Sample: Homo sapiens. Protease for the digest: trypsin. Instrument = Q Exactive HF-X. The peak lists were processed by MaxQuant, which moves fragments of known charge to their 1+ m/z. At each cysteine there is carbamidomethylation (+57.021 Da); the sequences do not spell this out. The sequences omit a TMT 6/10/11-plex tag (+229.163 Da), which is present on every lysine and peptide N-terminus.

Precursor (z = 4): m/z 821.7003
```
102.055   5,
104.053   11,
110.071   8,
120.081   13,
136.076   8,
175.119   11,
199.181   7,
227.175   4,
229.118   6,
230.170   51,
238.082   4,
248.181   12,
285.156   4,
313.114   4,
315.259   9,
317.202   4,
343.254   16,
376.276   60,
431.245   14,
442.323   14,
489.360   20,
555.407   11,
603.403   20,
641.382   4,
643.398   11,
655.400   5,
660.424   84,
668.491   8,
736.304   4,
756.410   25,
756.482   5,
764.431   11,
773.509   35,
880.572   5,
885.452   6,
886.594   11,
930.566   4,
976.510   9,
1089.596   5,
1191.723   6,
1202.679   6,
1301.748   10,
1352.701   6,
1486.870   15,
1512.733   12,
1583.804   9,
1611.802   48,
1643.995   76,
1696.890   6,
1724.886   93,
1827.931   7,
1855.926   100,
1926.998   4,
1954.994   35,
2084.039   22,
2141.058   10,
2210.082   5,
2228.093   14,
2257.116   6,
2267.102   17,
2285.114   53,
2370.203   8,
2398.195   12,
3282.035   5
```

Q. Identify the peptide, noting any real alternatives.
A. SNPLDEPVRDCVLMVEGSGLLLGNLK (high, 99%)

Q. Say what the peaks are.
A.
376.276,y1
489.360,y2
603.403,y3
660.424,y4
773.509,y5
886.594,y6
317.202,b1
431.245,b2
641.382,b4
756.410,b5
885.452,b6
1352.701,b10
1512.733,b11
1611.802,b12
1724.886,b13
1855.926,b14
1954.994,b15
2084.039,b16
2141.058,b17
2228.093,b18
2285.114,b19
2398.195,b20
643.398,y4-NH3
756.482,y5-NH3
2210.082,b18-H2O
2267.102,b19-H2O
1583.804,a12
1696.890,a13
1827.931,a14
1926.998,a15
2257.116,a19
2370.203,a20
199.181,int. LL-CO
227.175,int. LL
229.118,int. LD
285.156,int. LGN
102.055,immonium E
104.053,immonium M
230.170,tag ion

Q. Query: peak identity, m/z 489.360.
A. m/z 489.360 is due to y2, that is, the last 2 residues (LK), charge 1+.